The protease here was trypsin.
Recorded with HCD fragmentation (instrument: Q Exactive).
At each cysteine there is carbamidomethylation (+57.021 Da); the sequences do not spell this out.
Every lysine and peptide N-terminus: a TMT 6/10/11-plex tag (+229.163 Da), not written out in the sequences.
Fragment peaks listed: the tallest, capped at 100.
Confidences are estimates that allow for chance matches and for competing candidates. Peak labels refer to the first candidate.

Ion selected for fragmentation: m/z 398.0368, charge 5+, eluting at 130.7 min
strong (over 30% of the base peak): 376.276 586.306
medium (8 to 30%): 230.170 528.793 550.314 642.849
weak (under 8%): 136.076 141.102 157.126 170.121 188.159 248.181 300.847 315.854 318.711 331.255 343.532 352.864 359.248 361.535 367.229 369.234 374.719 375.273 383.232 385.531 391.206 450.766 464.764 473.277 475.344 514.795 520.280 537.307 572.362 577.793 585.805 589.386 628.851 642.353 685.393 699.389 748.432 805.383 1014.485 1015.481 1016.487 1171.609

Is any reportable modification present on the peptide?
No modifications to list.

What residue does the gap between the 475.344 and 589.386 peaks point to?
The peaks are 114.042 apart, matching asparagine (N) with residue mass 114.043.

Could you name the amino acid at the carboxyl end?
The residue is lysine (K).

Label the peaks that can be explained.
y1 +K = 376.276 | y2 +V = 475.344 | y3 +N = 589.386 | b1 +H = 367.229 | b3^2 +LR = 318.711 | b4^2 +E = 383.232 | b5^2 +Y = 464.764 | b6^2 +Q = 528.793 | b6^3 = 352.864 | b7 +D = 1171.609 | b7^2 = 586.306 | b7^3 = 391.206 | b8^2 +L = 642.849 | b9^2 +L = 699.389 | y1-NH3 = 359.248 | y3-NH3 = 572.362 | b4-NH3 = 748.432 | b4-NH3^2 = 374.719 | b6-NH3^2 = 520.280 | b7-NH3^2 = 577.793 | Imm-Y = 136.076 | cleaved tag = 230.170

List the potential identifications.
HLREYQDLLNVK
Certainty: confident

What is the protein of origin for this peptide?
Alpha-internexin (INA, Q16352), residues 375 to 386 (not unique: other genes encoding it, 3).

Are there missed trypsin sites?
The missed-cleavage count is 1, with no cut after R3.